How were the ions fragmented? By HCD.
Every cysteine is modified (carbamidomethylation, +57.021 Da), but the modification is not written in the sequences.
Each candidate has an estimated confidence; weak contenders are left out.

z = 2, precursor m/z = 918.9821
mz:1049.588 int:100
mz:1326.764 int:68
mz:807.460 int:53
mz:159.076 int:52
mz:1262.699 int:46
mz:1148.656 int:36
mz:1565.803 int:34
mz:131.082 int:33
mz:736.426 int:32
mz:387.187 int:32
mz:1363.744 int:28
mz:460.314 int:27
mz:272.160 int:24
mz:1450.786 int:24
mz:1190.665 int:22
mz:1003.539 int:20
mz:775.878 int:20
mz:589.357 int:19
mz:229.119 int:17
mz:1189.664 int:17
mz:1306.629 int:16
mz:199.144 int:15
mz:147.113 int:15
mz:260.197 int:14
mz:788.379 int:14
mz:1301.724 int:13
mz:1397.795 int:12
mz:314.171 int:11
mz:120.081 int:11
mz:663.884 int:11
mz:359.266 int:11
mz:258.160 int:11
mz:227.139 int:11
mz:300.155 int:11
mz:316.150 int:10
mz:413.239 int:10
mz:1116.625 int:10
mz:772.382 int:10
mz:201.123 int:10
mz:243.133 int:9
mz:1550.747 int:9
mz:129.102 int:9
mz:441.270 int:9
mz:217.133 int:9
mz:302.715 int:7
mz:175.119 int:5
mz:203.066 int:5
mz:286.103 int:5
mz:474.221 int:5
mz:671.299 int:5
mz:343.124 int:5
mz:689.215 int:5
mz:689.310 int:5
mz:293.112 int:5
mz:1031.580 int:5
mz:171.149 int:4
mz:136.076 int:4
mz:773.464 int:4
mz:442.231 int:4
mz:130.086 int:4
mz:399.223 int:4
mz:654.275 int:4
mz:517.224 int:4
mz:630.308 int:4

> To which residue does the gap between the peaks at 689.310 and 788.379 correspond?
The step is 99.069; valine (V) has residue mass 99.068 and matches it.

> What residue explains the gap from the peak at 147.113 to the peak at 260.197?
Delta = 113.084; match: leucine or isoleucine (L/I) (residue mass 113.084).

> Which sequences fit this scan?
SALDSTNVELAFETVLK
Confidence: 99%

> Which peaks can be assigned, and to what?
| m/z | ion |
|---|---|
| 147.113 | y1 |
| 260.197 | y2 |
| 359.266 | y3 |
| 460.314 | y4 |
| 589.357 | y5 |
| 736.426 | y6 |
| 807.460 | y7 |
| 1049.588 | y9 |
| 1148.656 | y10 |
| 1262.699 | y11 |
| 1363.744 | y12 |
| 1450.786 | y13 |
| 1565.803 | y14 |
| 159.076 | b2 |
| 272.160 | b3 |
| 387.187 | b4 |
| 474.221 | b5 |
| 689.310 | b7 |
| 788.379 | b8 |
| 129.102 | y1-18 |
| 130.086 | y1-17 |
| 1031.580 | y9-18 |
| 671.299 | b7-18 |
| 131.082 | a2 |
| 201.123 | internal-TV |
| 203.066 | internal-DS |
| 229.119 | internal-LD |
| 243.133 | internal-EL |
| 300.155 | internal-ALD |
| 314.171 | internal-ELA |
| 316.150 | internal-LDS |
| 413.239 | internal-VELA |
| 120.081 | immonium F |

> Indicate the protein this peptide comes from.
Ras-related protein Rab-25 (RAB25, P57735), residues 155 to 171.

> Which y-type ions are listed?
y1, y2, y3, y4, y5, y6, y7, y9, y10, y11, y12, y13 and y14.